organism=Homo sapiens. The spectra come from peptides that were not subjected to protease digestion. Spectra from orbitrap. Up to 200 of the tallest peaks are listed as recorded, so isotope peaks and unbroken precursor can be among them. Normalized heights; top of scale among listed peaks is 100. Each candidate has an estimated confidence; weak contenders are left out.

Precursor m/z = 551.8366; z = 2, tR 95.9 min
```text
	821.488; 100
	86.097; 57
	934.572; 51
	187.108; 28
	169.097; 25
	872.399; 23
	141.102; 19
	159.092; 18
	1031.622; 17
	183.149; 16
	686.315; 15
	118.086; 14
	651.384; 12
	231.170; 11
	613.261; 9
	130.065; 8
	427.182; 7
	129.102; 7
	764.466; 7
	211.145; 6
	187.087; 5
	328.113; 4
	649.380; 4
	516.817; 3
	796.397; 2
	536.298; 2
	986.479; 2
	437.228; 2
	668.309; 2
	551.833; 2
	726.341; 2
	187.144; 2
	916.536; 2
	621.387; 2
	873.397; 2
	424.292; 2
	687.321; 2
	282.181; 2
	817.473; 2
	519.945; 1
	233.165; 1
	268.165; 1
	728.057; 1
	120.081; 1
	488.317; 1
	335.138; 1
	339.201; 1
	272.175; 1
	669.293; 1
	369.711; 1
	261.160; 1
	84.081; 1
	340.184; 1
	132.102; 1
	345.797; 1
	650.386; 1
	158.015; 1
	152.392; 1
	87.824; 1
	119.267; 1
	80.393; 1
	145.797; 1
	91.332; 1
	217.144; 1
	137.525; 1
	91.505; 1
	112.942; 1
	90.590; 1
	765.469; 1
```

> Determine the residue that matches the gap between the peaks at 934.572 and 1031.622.
With a residue mass of 97.053, proline (P) matches the gap of 97.050.

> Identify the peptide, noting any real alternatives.
APIGLYRLSL (very strong, 99%)

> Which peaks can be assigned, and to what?
* 132.102 = y1
* 488.317 = y4
* 651.384 = y5
* 764.466 = y6
* 821.488 = y7
* 934.572 = y8
* 1031.622 = y9
* 169.097 = b2
* 282.181 = b3
* 339.201 = b4
* 141.102 = a2
* 551.833 = precursor²⁺
* 183.149 = internal-PI-CO
* 211.145 = internal-PI
* 268.165 = internal-PIG
* 86.097 = imm L/I
* 765.469 = y6 13C

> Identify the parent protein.
Protein-glutamine gamma-glutamyltransferase 2 (TGM2, P21980), residues 110 to 119.

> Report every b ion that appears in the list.
b2, b3 and b4.